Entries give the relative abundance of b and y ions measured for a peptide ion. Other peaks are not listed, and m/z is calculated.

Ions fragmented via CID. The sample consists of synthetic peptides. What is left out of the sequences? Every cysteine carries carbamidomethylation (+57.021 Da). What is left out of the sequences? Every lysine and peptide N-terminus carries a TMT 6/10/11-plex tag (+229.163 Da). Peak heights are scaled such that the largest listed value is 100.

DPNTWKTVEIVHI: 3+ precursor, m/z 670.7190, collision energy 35
(940.028;1) <b12++>
(871.498;100) <b11++>
(833.480;8) <y12++>
(821.964;57) <b10++>
(810.472;1) <y7>
(765.422;42) <b9++>
(700.901;9) <b8++>
(657.341;1) <b4>
(651.366;5) <b7++>
(610.356;1) <y5>
(600.843;8) <b6++>
(556.293;1) <b3>
(481.313;2) <y4>
(368.229;2) <y3>
(345.197;6) <b1>
(269.161;8) <y2>

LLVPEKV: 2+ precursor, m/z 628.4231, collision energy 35
(913.592;23) <y6>
(800.508;24) <y5>
(781.502;8) <b5>
(701.440;100) <y4>
(604.387;1) <y3>
(569.884;11) <b6++>
(555.407;66) <b3>
(475.344;13) <y2>
(457.300;2) <y6++>
(456.338;41) <b2>
(343.254;23) <b1>

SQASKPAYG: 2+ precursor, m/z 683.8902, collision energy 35
(1128.678;3) <b7>
(1050.578;11) <y8>
(960.588;22) <b5>
(922.520;18) <y7>
(851.482;15) <y6>
(764.450;10) <y5>
(646.374;97) <b8++>
(603.330;12) <b4>
(564.843;88) <b7++>
(529.324;9) <b6++>
(516.298;22) <b3>
(480.798;100) <b5++>
(445.261;20) <b2>
(407.193;9) <y4>
(317.202;14) <b1>
(310.140;1) <y3>
(239.103;5) <y2>

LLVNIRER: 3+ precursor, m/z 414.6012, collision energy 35
(782.534;2) <b5>
(687.390;2) <y5>
(669.450;10) <b4>
(573.347;2) <y4>
(555.407;15) <b3>
(534.342;100) <b7++>
(469.821;27) <b6++>
(460.263;3) <y3>
(456.338;35) <b2>
(450.275;8) <y7++>
(393.733;7) <y6++>
(344.198;6) <y5++>
(343.254;13) <b1>
(304.162;7) <y2>
(287.177;6) <y4++>
(230.635;10) <y3++>
(175.119;31) <y1>

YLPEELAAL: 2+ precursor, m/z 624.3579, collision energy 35
(1045.577;80) <b7>
(974.540;100) <b6>
(861.456;100) <b5>
(742.398;20) <y7>
(732.413;20) <b4>
(603.370;60) <b3>
(516.303;20) <y5>
(506.318;40) <b2>
(274.176;20) <y3>
(203.139;40) <y2>

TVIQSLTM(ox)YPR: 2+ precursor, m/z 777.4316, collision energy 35
(1379.744;13) <b10>
(1282.691;41) <b9>
(1223.645;62) <y10>
(1124.577;72) <y9>
(1119.628;32) <b8>
(1011.493;75) <y8>
(972.593;41) <b7>
(883.434;55) <y7>
(871.545;48) <b6>
(796.402;17) <y6>
(758.461;46) <b5>
(683.318;32) <y5>
(671.429;75) <b4>
(612.326;3) <y10++>
(582.270;12) <y4>
(562.792;4) <y9++>
(543.370;96) <b3>
(442.221;1) <y7++>
(435.235;26) <y3>
(430.286;100) <b2>
(398.705;3) <y6++>
(331.218;57) <b1>
(272.172;16) <y2>

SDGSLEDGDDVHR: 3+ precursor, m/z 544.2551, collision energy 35
(990.458;2) <b8>
(942.391;10) <y8>
(933.436;6) <b7>
(818.409;14) <b6>
(813.349;44) <y7>
(728.823;24) <b12++>
(698.322;30) <y6>
(689.367;38) <b5>
(641.300;18) <y5>
(600.268;12) <y11++>
(576.283;52) <b4>
(528.241;38) <y9++>
(526.273;100) <y4>
(489.251;8) <b3>
(471.699;20) <y8++>
(432.229;12) <b2>
(411.246;12) <y3>
(407.178;22) <y7++>
(349.664;28) <y6++>
(321.154;6) <y5++>
(312.178;12) <y2>
(263.640;6) <y4++>
(206.127;4) <y3++>
(175.119;10) <y1>

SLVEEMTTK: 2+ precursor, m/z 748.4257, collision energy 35
(1120.576;43) <b8>
(1019.528;1) <b7>
(967.497;23) <y6>
(838.454;100) <y5>
(787.440;12) <b5>
(709.412;44) <y4>
(658.397;66) <b4>
(590.328;4) <y8++>
(578.371;3) <y3>
(533.786;2) <y7++>
(529.355;4) <b3>
(419.731;2) <y5++>
(376.276;60) <y1>

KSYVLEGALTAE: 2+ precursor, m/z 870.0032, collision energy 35
(1419.861;7) <b9>
(1306.777;8) <b8>
(1235.740;3) <b7>
(1178.719;10) <b6>
(1049.676;9) <b5>
(936.592;8) <b4>
(837.523;5) <b3>
(803.415;2) <y8>
(796.477;22) <b11++>
(760.958;55) <b10++>
(710.434;100) <b9++>
(690.330;3) <y7>
(674.460;1) <b2>
(653.892;96) <b8++>
(618.374;24) <b7++>
(589.863;24) <b6++>
(587.428;2) <b1>
(433.229;2) <y4>

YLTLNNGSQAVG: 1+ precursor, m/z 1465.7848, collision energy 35
(1390.753;100) <b11>
(1291.684;67) <b10>
(1220.647;37) <b9>
(1092.589;16) <b8>
(1073.559;1) <y11>
(1005.557;10) <b7>
(948.535;16) <b6>
(834.492;15) <b5>
(720.449;12) <b4>
(607.365;9) <b3>
(506.318;6) <b2>

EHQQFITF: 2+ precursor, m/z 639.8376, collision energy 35
(1012.541;13) <b6>
(899.457;9) <b5>
(783.404;2) <y6>
(752.389;10) <b4>
(624.330;7) <b3>
(557.298;41) <b7++>
(527.286;2) <y4>
(506.774;76) <b6++>
(496.272;7) <b2>
(450.232;100) <b5++>
(380.218;1) <y3>
(376.698;28) <b4++>
(359.213;1) <b1>
(267.134;6) <y2>